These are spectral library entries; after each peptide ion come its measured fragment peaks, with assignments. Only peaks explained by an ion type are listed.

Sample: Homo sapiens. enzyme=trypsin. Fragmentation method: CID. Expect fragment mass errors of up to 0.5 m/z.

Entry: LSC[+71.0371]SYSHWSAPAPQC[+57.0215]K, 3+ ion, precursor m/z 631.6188
351.0 : 579 y6++
386.5 : 86 y7++
532.2 : 320 y4
533.3 : 83 y4 isotope
561.8 : 117 b9++
565.3 : 331 y14+++
597.6 : 752 b10++
603.4 : 164 y5
681.6 : 200 b12++
700.6 : 999 y6
701.6 : 355 y6 isotope
716.7 : 151 y12++
760.3 : 281 y13++
771.5 : 138 y7
847.3 : 587 y14++
858.6 : 71 y8
890.8 : 288 y15++
1193.7 : 204 b10
1194.7 : 100 b10 isotope
Probability correct: 85%